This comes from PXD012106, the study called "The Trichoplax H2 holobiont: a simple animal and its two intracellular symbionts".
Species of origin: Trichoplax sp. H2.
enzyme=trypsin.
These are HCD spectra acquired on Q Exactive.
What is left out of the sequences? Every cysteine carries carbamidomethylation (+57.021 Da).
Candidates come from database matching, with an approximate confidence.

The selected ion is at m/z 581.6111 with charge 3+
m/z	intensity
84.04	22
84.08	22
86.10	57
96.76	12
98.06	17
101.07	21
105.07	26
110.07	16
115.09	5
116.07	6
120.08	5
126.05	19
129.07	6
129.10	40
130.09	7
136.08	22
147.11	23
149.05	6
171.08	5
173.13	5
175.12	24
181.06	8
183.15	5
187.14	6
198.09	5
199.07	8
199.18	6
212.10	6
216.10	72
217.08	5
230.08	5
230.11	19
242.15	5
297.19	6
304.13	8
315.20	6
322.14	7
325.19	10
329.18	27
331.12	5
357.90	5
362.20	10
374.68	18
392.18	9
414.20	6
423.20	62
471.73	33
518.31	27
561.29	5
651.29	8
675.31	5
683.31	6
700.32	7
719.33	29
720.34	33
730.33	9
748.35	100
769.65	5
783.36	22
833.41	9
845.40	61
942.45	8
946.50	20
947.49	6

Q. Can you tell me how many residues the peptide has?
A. A total of 17 residues.

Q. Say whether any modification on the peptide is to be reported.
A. No reportable modification.

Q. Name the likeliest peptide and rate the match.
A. AGTLQDNTPPPSSDNTK [very strong, 99%]

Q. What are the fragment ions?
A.
| m/z | ion |
|---|---|
| 147.11 | y(1) |
| 362.20 | y(3) |
| 651.29 | y(6) |
| 748.35 | y(7) |
| 374.68 | y(7)++ |
| 845.40 | y(8) |
| 423.20 | y(8)++ |
| 942.45 | y(9) |
| 471.73 | y(9)++ |
| 129.07 | b(2) |
| 230.11 | b(3) |
| 700.32 | b(7) |
| 129.10 | y(1)-H2O |
| 130.09 | y(1)-NH3 |
| 116.07 | y(2)-NH3++ |
| 730.33 | y(7)-H2O |
| 414.20 | y(8)-H2O++ |
| 212.10 | b(3)-H2O |
| 325.19 | b(4)-H2O |
| 683.31 | b(7)-NH3 |
| 783.36 | b(8)-H2O |
| 101.07 | a(2) |
| 198.09 | internal NT-H2O |
| 216.10 | internal NT |
| 230.08 | internal DN |
| 242.15 | internal LQ |
| 84.04 | imm Q-NH3 |
| 84.08 | imm K-NH3 |
| 86.10 | imm L/I |

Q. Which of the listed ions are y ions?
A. y1, y3, y6, y7, y8 and y9.